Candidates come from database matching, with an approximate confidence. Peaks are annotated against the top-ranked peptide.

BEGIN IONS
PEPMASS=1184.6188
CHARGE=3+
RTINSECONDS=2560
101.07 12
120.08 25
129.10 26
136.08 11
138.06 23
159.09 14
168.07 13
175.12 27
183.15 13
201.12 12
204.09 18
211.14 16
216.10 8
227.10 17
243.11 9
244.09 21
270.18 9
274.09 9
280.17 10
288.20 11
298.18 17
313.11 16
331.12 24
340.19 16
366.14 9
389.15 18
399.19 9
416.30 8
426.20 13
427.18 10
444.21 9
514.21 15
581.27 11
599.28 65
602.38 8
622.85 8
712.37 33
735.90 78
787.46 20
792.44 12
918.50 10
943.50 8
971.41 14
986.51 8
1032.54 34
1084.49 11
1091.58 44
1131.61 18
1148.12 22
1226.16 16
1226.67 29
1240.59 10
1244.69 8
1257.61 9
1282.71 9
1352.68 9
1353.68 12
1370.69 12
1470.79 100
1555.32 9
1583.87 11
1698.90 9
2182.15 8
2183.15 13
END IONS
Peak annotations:
  175.12 y(1) +R
  288.20 y(2) +I
  416.30 y(3) +K
  602.38 y(4) +W
  787.46 y(6) +GQ
  918.50 y(7) +M
  1032.54 y(8) +N
  1131.61 y(9) +V
  1244.69 y(10) +L
  622.85 y(10)++
  1470.79 y(12) +PE
  735.90 y(12)++
  1583.87 y(13) +I
  792.44 y(13)++
  1698.90 y(14) +D
  986.51 y(16)++ +SW
  2182.15 y(18) +PL
  1091.58 y(18)++
  1148.12 y(19)++ +L
  1226.16 y(21)++ +GV
  1282.71 y(22)++ +L
  244.09 b(2) +QD
  331.12 b(3) +S
  444.21 b(4) +L
  1257.61 b(12)
  1370.69 b(13) +L
  313.11 b(3)-H2O
  426.20 b(4)-H2O
  427.18 b(4)-NH3
  514.21 b(5)-NH3
  971.41 b(9)-NH3
  1084.49 b(10)-NH3
  1240.59 b(12)-NH3
  1352.68 b(13)-H2O
  1353.68 b(13)-NH3
  101.07 a(1)
  216.10 a(2)
  183.15 int LP-CO
  201.12 int SL
  211.14 int LP
  227.10 int PE
  243.11 int QN
  270.18 int LGV
  280.17 int PLS-H2O
  298.18 int PLS
  340.19 int IPE
  389.15 int SWD
  599.28 int PLSWD
  712.37 int PLSWDI
  159.09 immonium W
  1226.67 y(21)++ 13C
  2183.15 y(18) 13C
Possible sequences:
- QDSLSSQNQLGVLPLSWDIPELVNMGQWKIR	0.99
Chemical formula: C158H251N43O48S; Bond coverage: 20 of 30; Protein match: Complement C3 (C3, P01024); Location: 177-207; Species: Homo sapiens; Observed mass: 3550.835 Da; Order taken from the database: Q1-D2, S5-Q9, G11-V12, P14-L15, S16-W17, P20-E21, G26-Q27

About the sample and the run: This sample is of Homo sapiens origin. The sample: material: blood plasma; clinical group: obesity; extract: undepleted plasma digest. The peptides result from digestion with trypsin. The peptide ions were fragmented by HCD.